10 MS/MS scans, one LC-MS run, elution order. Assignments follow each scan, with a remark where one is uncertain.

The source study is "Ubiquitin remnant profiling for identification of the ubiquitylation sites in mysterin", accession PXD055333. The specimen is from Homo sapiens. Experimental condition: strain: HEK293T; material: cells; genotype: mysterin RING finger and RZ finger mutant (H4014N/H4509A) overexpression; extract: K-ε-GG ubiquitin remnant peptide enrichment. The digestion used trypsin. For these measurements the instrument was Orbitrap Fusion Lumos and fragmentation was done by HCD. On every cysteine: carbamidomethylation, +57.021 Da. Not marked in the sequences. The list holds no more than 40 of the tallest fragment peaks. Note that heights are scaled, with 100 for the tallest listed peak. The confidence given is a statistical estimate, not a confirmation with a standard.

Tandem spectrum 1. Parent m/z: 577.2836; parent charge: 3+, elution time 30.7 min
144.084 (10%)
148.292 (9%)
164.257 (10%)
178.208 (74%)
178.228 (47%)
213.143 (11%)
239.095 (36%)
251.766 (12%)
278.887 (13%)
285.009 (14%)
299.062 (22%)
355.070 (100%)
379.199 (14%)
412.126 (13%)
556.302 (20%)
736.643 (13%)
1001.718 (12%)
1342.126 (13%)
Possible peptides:
  (-17.03)-QQNQHPEKPGGK(+114.04)ER [tentative]
Peak annotations: 379.199 -> y6++, 556.302 -> y9++

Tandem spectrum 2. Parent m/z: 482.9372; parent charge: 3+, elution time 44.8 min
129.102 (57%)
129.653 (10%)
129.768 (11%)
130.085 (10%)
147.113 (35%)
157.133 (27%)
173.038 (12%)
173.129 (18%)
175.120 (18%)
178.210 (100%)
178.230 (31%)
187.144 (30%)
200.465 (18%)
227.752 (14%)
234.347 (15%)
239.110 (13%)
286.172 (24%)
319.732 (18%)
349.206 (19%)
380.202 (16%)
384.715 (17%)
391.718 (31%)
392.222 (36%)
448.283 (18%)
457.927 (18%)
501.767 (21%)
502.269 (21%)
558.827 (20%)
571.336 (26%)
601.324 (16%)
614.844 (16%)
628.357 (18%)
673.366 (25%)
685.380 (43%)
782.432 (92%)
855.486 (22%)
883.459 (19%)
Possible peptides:
  LAK(+114.04)HTPGGPWIR [good]
Peak annotations: 157.133 -> a2, 175.120 -> y1, 286.172 -> y4++, 391.718 -> y7++, 501.767 -> y9-H2O++, 502.269 -> y9-H2O++ 13C, 571.336 -> y4, 628.357 -> y5, 685.380 -> y6, 782.432 -> y7

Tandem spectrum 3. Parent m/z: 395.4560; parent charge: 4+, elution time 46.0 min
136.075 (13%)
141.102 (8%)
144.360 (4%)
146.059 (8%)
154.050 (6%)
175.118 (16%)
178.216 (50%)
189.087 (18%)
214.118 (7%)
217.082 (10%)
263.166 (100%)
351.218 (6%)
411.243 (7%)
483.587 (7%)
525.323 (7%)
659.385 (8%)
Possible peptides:
  SEIK(+114.04)GFYDPPRR [good]
Peak annotations: 136.075 -> imm. Y, 175.118 -> y1, 189.087 -> a2, 214.118 -> y5+++, 217.082 -> b2, 263.166 -> y4++, 411.243 -> y3-NH3, 525.323 -> y4

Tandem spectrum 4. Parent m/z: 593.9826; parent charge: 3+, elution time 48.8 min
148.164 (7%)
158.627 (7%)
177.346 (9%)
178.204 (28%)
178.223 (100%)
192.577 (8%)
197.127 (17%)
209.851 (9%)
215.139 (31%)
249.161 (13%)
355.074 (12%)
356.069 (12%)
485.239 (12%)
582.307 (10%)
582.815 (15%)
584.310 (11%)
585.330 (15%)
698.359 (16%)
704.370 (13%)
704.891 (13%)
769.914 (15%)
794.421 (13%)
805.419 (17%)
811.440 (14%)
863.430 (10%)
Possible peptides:
  ELENLQK(+114.04)LNVSHNK [good]
Peak annotations: 215.139 -> a2, 485.239 -> y4, 582.307 -> y9-H2O++, 582.815 -> y9-NH3++, 584.310 -> y5, 698.359 -> y6, 704.891 -> y11++, 794.421 -> y7-NH3, 811.440 -> y7

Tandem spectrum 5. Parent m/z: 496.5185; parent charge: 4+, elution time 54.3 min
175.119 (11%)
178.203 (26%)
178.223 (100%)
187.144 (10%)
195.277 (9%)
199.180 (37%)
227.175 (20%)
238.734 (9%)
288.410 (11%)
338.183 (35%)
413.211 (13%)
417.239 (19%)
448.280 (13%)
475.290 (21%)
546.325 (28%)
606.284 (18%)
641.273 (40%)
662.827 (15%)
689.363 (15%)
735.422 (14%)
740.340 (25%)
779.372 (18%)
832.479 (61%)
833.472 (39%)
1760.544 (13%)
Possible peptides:
  SDIK(+114.04)GQHTETLLAGSLAK [tentative]
Peak annotations: 475.290 -> y5, 546.325 -> y6, 606.284 -> b10++, 662.827 -> b11++

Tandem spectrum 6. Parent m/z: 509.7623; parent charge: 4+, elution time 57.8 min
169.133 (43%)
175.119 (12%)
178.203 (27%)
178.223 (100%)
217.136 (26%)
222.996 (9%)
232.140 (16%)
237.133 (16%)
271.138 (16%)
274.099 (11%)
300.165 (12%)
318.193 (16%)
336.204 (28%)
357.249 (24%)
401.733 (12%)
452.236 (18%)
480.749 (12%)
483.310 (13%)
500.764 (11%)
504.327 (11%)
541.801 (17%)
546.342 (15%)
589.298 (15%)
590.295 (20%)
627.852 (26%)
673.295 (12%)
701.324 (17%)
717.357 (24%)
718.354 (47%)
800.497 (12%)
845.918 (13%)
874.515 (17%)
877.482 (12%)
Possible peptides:
  LMTGDTYTAHAGAK(+114.04)FPIK [good]
Peak annotations: 217.136 -> a2, 357.249 -> y3, 504.327 -> y4, 541.801 -> y9++, 627.852 -> y11++, 845.918 -> y15++, 874.515 -> y7

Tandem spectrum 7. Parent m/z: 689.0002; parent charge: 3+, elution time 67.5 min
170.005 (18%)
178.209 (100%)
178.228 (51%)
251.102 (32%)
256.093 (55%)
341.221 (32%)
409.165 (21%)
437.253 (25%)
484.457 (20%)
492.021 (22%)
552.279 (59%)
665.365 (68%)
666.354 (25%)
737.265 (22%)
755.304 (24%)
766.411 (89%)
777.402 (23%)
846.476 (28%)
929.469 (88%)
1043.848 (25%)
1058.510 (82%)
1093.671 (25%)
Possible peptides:
  GTDYQLSK(+114.04)EYTLDVYR [good]
Peak annotations: 256.093 -> b3-H2O, 437.253 -> y3, 552.279 -> y4, 665.365 -> y5, 766.411 -> y6, 929.469 -> y7, 1058.510 -> y8

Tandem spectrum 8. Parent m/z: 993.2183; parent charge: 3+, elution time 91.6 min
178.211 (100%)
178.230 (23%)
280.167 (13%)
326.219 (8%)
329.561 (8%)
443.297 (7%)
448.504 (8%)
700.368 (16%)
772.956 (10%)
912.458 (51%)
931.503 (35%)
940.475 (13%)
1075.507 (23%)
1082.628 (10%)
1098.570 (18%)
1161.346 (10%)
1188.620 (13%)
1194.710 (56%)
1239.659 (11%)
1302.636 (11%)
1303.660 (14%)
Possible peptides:
  GILQLDKVDVIPVTAINLYPDGPEK(+114.04)R [tentative]
Peak annotations: 700.368 -> y5, 772.956 -> b15-H2O++, 912.458 -> y7, 1075.507 -> y8, 1188.620 -> y9, 1194.710 -> b11, 1302.636 -> y10

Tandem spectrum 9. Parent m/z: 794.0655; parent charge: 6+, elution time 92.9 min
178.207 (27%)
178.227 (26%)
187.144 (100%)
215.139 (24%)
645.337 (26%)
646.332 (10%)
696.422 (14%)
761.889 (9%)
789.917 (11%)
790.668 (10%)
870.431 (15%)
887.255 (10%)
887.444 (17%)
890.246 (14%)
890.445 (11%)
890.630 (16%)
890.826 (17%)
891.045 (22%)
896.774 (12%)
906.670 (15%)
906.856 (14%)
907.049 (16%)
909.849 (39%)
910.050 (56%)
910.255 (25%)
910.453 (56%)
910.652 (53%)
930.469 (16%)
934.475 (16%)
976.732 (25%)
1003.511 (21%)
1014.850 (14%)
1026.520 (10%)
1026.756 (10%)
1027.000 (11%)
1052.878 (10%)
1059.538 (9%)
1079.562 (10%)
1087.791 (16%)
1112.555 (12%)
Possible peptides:
  TIVTNEYMK(+114.04)DDFFIKIETWHKPDLGTLENVHGLDPNTWK [speculative]
  TIVTNEYMKDDFFIK(+114.04)IETWHKPDLGTLENVHGLDPNTWK [speculative]
  TIVTNEYMKDDFFIKIETWHK(+114.04)PDLGTLENVHGLDPNTWK [speculative]
Peak annotations (first sequence): 187.144 -> a2, 215.139 -> b2, 645.337 -> y5, 761.889 -> y13++, 930.469 -> y8, 1003.511 -> y18++

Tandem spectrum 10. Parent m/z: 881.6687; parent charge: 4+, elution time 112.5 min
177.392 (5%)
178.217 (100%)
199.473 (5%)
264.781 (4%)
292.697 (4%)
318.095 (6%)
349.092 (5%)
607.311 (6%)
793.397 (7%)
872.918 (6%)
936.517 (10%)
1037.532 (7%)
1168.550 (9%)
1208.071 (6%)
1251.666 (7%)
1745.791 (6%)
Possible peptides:
  DLQHIWPFMYGDYIAYDCWLGK(+114.04)VYDLK [tentative]
Peak annotations: 607.311 -> b5, 793.397 -> b6, 872.918 -> y13++, 936.517 -> y7, 1037.532 -> b8, 1168.550 -> b9